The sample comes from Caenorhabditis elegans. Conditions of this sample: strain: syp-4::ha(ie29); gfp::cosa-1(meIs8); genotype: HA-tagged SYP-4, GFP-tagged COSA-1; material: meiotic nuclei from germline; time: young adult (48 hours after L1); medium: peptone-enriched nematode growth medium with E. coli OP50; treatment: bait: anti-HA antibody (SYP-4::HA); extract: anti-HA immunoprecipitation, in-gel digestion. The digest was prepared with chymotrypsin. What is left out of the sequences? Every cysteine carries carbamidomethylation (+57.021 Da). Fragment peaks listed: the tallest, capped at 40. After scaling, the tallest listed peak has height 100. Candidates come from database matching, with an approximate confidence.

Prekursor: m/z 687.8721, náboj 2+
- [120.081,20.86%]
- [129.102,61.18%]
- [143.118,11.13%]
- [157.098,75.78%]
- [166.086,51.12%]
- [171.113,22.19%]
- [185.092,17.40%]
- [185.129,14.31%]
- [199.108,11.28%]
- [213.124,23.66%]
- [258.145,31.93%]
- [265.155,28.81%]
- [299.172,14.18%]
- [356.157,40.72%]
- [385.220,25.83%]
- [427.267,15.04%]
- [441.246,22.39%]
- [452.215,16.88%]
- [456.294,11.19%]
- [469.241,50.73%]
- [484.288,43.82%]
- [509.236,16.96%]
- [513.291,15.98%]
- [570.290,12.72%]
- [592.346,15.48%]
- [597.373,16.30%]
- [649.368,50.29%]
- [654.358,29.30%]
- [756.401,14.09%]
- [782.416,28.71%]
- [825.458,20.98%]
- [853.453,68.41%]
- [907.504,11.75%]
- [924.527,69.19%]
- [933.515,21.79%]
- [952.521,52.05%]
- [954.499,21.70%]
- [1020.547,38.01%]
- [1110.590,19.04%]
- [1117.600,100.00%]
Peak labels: y1 (166.086); y2 (265.155); y6 (592.346); y7 (649.368); y10 (933.515); y11 (1020.547); y12 (1117.600); b2 (157.098); b3 (258.145); b13 (1110.590); a2 (129.102); internal IG-28 (143.118); internal IG (171.113); internal PS (185.092); internal TP (199.108); internal GAAV (299.172); internal PSGN (356.157); internal PSGNI (469.241); imm(F) (120.081)
Peptide call: GVTPSGNIGKGAAVF (99%)
PTMs: none
Chemical formula: C61H99N17O19
Error: -0.5 ppm
Cleavages seen: 8 of 14
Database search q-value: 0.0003
Protein's organism: Caenorhabditis elegans
Observed mass: 1373.730 Da